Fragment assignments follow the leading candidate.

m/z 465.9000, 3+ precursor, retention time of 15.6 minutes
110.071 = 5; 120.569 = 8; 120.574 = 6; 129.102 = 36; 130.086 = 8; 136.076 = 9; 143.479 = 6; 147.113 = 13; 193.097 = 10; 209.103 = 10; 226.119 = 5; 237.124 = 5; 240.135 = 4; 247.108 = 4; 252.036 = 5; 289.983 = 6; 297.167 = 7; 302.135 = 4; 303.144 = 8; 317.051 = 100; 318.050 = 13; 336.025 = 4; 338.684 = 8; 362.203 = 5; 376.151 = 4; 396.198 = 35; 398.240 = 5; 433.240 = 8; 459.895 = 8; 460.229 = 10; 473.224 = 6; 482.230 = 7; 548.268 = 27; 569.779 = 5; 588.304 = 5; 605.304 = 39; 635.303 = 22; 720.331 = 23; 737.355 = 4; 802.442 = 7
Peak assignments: 129.102 y1-H2O, 130.086 y1-NH3, 136.076 immonium Y, 147.113 y1, 193.097 a1, 338.684 y6++, 362.203 y3, 396.198 y7++, 433.240 y4, 459.895 p-H2O+++, 460.229 p-NH3+++, 473.224 b7-H2O++, 482.230 b7++, 548.268 y5, 588.304 y10++, 605.304 b4, 720.331 b5
Match: (cam)-YRIDDKDASQK
Assignment confidence: 0.70
Other contenders: YRID(cam)DKDASQK (0.10); other (0.20)
Same sequence; the site is what is uncertain.
Measured neutral mass: 1394.678 Da

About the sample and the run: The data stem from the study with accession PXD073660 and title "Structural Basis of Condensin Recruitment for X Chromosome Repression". Biological source: Caenorhabditis elegans. Recorded for this sample: treatment: BS3 cross-linking; dose: 0.5 mM BS3; extract: in-gel trypsin digest of cross-linked bands. Proteins were subjected to digestion with trypsin. The experiment used Orbitrap Ascend as its mass spectrometer.